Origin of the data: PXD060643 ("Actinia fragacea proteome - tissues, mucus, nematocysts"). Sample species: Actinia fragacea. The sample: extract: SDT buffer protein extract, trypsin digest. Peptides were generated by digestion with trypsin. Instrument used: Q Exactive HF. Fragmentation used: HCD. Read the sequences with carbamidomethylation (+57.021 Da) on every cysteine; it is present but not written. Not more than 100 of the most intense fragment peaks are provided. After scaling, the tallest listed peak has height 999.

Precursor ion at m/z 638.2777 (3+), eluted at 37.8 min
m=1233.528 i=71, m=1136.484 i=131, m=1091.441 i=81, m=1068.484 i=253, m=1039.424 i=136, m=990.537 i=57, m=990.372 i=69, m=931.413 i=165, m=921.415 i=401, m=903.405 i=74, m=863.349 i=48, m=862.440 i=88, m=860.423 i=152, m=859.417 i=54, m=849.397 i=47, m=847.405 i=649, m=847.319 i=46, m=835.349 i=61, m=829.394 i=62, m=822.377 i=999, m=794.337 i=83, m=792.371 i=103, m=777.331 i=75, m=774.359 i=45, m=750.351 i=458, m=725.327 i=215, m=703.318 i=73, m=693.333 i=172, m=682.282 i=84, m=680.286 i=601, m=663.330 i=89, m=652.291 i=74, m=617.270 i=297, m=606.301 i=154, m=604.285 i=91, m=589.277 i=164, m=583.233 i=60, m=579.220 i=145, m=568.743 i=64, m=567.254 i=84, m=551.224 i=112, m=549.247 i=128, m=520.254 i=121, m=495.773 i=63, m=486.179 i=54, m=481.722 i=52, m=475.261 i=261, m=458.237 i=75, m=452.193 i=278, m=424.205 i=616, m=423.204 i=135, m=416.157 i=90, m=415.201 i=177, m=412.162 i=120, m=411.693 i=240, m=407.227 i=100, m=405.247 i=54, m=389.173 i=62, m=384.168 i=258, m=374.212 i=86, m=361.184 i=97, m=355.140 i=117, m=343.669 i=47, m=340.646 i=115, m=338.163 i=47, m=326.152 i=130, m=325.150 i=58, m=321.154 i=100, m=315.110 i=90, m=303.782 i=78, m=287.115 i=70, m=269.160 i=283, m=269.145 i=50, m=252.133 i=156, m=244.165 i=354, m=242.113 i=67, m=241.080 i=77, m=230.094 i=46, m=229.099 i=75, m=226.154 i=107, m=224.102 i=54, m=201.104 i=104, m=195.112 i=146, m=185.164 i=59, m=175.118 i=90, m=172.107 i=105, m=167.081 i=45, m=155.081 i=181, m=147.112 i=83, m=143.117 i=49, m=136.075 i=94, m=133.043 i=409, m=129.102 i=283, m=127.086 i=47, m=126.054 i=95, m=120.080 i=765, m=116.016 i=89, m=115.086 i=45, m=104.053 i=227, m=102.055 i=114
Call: MPPPPCPPGCPSACYPK
Estimated confidence: 95%
Runners-up: nothing close
Backbone bonds with an ion: 14 of 16
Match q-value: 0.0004
Identified fragments:
* 104.053 = immonium M
* 129.102 = y_1-H2O
* 133.043 = immonium C(cam)
* 136.075 = immonium Y
* 147.112 = y_1
* 201.104 = a_2
* 226.154 = y_2-H2O
* 229.099 = b_2
* 244.165 = y_2
* 252.133 = int(PPG)
* 315.110 = int(PGC)
* 326.152 = b_3
* 355.140 = int(PPC)
* 407.227 = y_3
* 411.693 = y_7^2+
* 412.162 = int(CPPG)
* 416.157 = int(CPSA)
* 423.204 = b_4
* 452.193 = int(PPPC)
* 520.254 = b_5
* 549.247 = y_4-H2O
* 567.254 = y_4
* 568.743 = y_10^2+
* 579.220 = int(PSACY)
* 617.270 = y_11^2+
* 652.291 = a_6
* 680.286 = b_6
* 725.327 = y_6
* 777.331 = b_7
* 794.337 = y_14^2+
* 822.377 = y_7
* 931.413 = b_9
* 1039.424 = y_9
* 1091.441 = b_10
* 1136.484 = y_10
* 1233.528 = y_11
Likely co-fragmented peptide: KYIEEEEFPGSMTAQR, charge 3, m/z 638.97; its peaks: y_1 175.118, y_3 374.212, b_3 405.247, y_4 475.261, y_5 606.301, b_5 663.330, y_6 693.333, y_7 750.351, b_6 792.371, y_8 847.405, b_7 921.415, b_8 1068.484